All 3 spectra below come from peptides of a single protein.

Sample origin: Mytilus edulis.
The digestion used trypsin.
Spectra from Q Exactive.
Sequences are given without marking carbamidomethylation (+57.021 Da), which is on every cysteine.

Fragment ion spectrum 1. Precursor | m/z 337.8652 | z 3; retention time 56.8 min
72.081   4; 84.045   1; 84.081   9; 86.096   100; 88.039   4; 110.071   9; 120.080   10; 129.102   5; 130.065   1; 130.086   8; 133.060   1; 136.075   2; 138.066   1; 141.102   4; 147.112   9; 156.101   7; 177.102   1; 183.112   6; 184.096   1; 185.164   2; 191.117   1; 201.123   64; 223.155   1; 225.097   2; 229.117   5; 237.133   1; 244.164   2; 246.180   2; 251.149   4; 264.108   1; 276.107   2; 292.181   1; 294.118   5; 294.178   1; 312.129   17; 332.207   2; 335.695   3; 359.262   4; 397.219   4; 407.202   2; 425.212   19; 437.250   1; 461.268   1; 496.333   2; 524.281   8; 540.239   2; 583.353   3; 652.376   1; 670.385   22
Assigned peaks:
Imm-V	72.081
Imm-K-NH3	84.081
Imm-L/I	86.096
Imm-D	88.039
Imm-H	110.071
y1-H2O	129.102
y1-NH3	130.086
y1	147.112
a2	201.123
HL-CO internal	223.155
SH internal	225.097
b2	229.117
y2	246.180
HL internal	251.149
y5++	292.181
SSH-H2O internal	294.118
SSH internal	312.129
y6++	335.695
y3	359.262
ISSH internal	425.212
SHLV internal	437.250
y5	583.353
y6-H2O	652.376
y6	670.385
Top hit: IDISSHLVK
Probability: 99%

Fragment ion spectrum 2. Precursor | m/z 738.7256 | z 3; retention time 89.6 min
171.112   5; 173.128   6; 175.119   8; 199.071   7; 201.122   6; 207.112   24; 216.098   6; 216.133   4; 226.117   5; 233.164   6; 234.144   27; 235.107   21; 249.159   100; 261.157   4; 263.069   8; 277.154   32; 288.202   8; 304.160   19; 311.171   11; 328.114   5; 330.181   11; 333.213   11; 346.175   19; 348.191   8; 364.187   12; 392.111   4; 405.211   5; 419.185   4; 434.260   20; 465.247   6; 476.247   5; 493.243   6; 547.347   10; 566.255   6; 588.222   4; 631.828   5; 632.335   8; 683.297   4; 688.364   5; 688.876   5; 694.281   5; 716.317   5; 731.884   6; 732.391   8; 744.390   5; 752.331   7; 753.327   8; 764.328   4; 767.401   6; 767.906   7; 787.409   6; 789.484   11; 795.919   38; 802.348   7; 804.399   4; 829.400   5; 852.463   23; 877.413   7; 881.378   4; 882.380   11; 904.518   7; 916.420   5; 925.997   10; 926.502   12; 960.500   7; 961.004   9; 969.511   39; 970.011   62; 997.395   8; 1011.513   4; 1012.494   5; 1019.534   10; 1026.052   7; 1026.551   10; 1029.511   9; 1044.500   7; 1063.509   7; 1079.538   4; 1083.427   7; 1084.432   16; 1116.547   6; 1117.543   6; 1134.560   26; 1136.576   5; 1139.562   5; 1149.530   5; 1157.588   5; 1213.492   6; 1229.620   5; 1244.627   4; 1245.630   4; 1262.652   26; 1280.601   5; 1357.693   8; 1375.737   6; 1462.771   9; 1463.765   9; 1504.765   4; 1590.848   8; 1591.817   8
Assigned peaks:
IG internal	171.112
LS-CO internal	173.128
LS internal	201.122
SF-CO internal	207.112
GAS internal	216.098
y2-H2O	216.133
FI-CO internal	233.164
y2	234.144
SF internal	235.107
a2	249.159
FI internal	261.157
b2	277.154
LSF-H2O internal	330.181
y3	333.213
b3-H2O	346.175
LSF internal	348.191
b3	364.187
SFIG internal	405.211
y4	434.260
b4-H2O	493.243
y5	547.347
y11++	631.828
y12++	688.364
y13++	731.884
y13++ M+1	732.391
y14++	767.401
y14++ M+1	767.906
y15-NH3++	787.409
y7	789.484
y15++	795.919
y16++	852.463
y8	904.518
y17++	925.997
y17++ M+1	926.502
y18-H2O++	960.500
y18-NH3++	961.004
y18++	969.511
y18++ M+1	970.011
y9	1019.534
y19++	1026.052
y19++ M+1	1026.551
y10-H2O	1116.547
y10-NH3	1117.543
y10	1134.560
y11-H2O	1244.627
y11-NH3	1245.630
y11	1262.652
y12	1375.737
y13	1462.771
y13 M+1	1463.765
y15	1590.848
Top hit: YLSFIGASIKDDDNKLTVSK
Probability: 99%
Further peaks fit a co-eluting peptide: M(ox)DESDEWFDER, 2+, precursor 737.77. Ions: y1 175.119, b2 263.069, y2 304.160, b3 392.111, y3 419.185, y4 566.255, y5 752.331, y6 881.378

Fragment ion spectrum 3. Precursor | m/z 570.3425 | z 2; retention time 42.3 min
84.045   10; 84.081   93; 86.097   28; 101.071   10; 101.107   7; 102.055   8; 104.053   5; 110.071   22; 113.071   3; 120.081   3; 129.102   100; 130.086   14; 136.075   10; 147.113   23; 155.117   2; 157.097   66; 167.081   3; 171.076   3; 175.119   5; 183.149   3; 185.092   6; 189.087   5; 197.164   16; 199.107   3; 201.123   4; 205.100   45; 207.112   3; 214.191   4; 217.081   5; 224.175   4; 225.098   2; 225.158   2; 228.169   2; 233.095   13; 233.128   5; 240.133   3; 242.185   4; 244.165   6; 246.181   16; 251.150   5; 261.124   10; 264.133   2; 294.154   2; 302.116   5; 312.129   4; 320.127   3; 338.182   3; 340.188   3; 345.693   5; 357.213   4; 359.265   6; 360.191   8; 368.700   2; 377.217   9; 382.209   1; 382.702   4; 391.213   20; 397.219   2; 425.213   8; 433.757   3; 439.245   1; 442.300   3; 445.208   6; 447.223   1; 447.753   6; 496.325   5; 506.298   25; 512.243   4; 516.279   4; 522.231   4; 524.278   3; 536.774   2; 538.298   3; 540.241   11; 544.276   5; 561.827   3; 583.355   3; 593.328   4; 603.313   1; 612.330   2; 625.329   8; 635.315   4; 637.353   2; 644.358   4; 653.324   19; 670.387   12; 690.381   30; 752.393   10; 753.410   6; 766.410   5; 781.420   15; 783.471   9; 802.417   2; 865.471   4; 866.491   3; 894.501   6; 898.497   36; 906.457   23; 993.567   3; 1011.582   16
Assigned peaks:
Imm-K-NH3	84.081
Imm-L/I	86.097
a1	101.107
Imm-H	110.071
y1-H2O	129.102
y1-NH3	130.086
y1	147.113
a2	214.191
b2-H2O	224.175
b2-NH3	225.158
y2-H2O	228.169
b2	242.185
y2	246.181
SSH internal	312.129
SHL internal	338.182
b3-NH3	340.188
b3	357.213
y3	359.265
b7-H2O++	382.209
b7-NH3++	382.702
b7++	391.213
ISSH internal	425.213
b8-NH3++	439.245
b8++	447.753
y4	496.325
y9++	506.298
precursor-NH3++	561.827
y5	583.355
b6	644.358
y6	670.387
b7	781.420
y7	783.471
b8	894.501
y8	898.497
b9	993.567
y9	1011.582
Top hit: KIDISSHLVK
Probability: 99%

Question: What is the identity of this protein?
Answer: Dolichyl-diphosphooligosaccharide--protein glycosyltransferase subunit 1 (MEDL_18296, A0A8S3R481).

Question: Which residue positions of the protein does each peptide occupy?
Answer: KIDISSHLVK (594-603), IDISSHLVK (595-603), YLSFIGASIKDDDNKLTVSK (632-651).

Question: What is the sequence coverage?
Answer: They account for 30 of the protein's 1088 residues (3%).